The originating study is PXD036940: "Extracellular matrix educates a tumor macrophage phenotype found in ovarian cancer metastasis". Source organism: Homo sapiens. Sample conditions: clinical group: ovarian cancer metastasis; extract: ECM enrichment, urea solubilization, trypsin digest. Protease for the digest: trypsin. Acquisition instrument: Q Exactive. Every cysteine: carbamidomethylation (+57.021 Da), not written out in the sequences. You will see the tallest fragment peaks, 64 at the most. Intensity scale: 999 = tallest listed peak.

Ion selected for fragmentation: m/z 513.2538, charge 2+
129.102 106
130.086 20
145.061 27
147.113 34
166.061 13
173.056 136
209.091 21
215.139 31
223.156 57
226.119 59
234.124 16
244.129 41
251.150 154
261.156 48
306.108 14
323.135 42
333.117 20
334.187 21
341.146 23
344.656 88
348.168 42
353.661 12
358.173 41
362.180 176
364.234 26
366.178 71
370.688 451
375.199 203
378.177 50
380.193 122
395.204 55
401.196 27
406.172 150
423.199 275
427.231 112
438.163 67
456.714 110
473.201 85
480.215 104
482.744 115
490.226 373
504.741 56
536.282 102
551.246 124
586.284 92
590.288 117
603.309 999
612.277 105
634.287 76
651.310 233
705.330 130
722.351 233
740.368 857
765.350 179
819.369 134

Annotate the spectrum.
m/z 147.113: y1+
m/z 261.156: y2+
m/z 375.199: y3+
m/z 490.226: y4+
m/z 603.309: y5+
m/z 740.368: y6+
m/z 370.688: y6++
m/z 427.231: y7++
m/z 173.056: b1+
m/z 423.199: b3+
m/z 536.282: b4+
m/z 651.310: b5+
m/z 765.350: b6+
m/z 129.102: y1-H2O+
m/z 130.086: y1-NH3+
m/z 244.129: y2-NH3+
m/z 358.173: y3-NH3+
m/z 473.201: y4-NH3+
m/z 586.284: y5-NH3+
m/z 722.351: y6-H2O+
m/z 145.061: a1+
m/z 395.204: a3+
m/z 504.741: p-NH3++
m/z 223.156: LH-CO internal
m/z 251.150: LH internal
m/z 364.234: LHL internal
m/z 366.178: HLD internal

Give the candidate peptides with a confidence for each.
[Carbamyl]-ELHLDNNK (highly likely, 90%)

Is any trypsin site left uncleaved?
No missed sites.

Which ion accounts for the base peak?
m/z 603.309: y5+, the last 5 residues (LDNNK), charge 1+.